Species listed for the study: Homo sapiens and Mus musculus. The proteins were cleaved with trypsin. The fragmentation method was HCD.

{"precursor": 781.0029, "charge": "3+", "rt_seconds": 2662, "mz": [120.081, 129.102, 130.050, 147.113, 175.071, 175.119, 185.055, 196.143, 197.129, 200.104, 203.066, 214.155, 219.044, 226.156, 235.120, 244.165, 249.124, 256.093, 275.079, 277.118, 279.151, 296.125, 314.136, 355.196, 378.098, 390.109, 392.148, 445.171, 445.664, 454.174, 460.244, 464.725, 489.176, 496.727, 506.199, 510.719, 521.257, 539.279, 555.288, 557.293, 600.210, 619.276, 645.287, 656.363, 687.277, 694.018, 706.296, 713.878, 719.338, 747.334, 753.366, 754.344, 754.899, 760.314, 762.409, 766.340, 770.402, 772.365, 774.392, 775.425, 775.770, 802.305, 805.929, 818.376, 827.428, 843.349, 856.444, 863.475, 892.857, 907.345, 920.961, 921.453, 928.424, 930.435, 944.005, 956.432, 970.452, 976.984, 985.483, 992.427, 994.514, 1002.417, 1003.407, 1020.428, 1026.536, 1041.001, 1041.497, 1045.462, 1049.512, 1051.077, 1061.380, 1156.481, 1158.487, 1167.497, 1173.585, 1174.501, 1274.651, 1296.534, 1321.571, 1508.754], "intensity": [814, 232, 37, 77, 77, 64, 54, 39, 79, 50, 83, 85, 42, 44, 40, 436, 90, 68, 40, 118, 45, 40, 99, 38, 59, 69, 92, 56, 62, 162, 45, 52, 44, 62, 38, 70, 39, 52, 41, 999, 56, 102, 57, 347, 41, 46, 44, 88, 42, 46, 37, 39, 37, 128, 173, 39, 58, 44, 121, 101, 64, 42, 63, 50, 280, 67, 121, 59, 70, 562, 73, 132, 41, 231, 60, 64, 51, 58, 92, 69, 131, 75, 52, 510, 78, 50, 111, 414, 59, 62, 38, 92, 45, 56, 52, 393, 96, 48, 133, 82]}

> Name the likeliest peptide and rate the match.
DSAQKDDM(+15.99)IFEDCGNVPSEPK
Certainty: 99%
Lower-ranked matches: none close

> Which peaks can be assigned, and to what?
imm(F) (120.081), y1-18 (129.102), y1 (147.113), a2 (175.071), b2-18 (185.055), internal VP (197.129), internal AQ (200.104), b2 (203.066), internal DC (219.044), y2-18 (226.156), y2 (244.165), internal FE-28 (249.124), b3-18 (256.093), internal CGN (275.079), internal FE (277.118), y5(2+) (279.151), b6-18(2+) (314.136), y3-18 (355.196), internal DDM(+15.99) (378.098), internal DCGN (390.109), internal FED (392.148), b8-18(2+) (445.171), b8-17(2+) (445.664), b8(2+) (454.174), y4 (460.244), b9(2+) (510.719), y5-18 (539.279), y5 (557.293), b6 (645.287), y6 (656.363), b12(2+) (706.296), b7 (760.314), y7 (770.402), y8 (827.428), b8-64 (843.349), b16(2+) (892.857), b8 (907.345), y9 (930.435), b9-64 (956.432), b9-18 (1002.417), b9-17 (1003.407), b9 (1020.428), y10 (1045.462), y11-18 (1156.481), b10 (1167.497), y11 (1174.501), b11 (1296.534), y12 (1321.571)

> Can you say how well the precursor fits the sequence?
The calculated m/z is 781.0035, so the error is -0.7 ppm.

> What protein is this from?
Sodium/potassium-transporting ATPase subunit beta-1 (Atp1b1, P14094, Mus musculus), residues 114 to 134.

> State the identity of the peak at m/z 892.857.
The m/z 892.857 peak is b16(2+), meaning the first 16 residues (DSAQKDDMIFEDCGNV), charge 2+.

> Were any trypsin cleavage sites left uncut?
The count is 1, after K5.